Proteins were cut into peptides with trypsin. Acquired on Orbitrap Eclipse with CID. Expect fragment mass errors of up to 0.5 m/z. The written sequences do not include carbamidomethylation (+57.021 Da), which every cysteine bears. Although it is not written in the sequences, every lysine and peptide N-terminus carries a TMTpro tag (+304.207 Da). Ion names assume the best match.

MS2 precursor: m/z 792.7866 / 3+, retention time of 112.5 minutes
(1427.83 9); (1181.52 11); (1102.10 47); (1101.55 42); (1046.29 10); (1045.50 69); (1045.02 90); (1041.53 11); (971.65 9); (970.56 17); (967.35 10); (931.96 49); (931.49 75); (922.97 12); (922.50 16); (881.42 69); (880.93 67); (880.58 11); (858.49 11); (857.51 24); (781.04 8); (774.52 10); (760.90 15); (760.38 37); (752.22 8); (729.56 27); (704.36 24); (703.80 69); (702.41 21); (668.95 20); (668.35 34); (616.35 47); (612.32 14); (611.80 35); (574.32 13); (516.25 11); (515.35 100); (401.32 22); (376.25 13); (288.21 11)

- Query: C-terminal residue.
  Arginine, i.e. R.

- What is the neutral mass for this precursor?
  That works out to 2375.338 Da: (m/z − 1.00728) × 3.

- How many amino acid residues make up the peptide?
  19 residues.

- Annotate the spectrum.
  288.21 -> y2, 376.25 -> b1, 401.32 -> y3, 515.35 -> y4, 516.25 -> y4 iso1, 574.32 -> a3, 611.80 -> b9++, 616.35 -> y5, 668.35 -> b10++, 703.80 -> b11++, 729.56 -> y6, 760.38 -> b12++, 857.51 -> y7, 858.49 -> y7 iso1, 881.42 -> b14++, 922.50 -> b15-H2O++, 931.49 -> b15++, 970.56 -> y8, 971.65 -> y8 iso1, 1041.53 -> y9, 1045.02 -> b17++, 1102.10 -> b18++

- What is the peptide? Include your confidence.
  1. APEYADTLGLALQLTNILR	0.99

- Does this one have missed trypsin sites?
  Count: 0.

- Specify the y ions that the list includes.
  y2, y3, y4, y5, y6, y7, y8 and y9.

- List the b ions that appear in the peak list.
  b1, b9, b10, b11, b12, b14, b15, b17 and b18.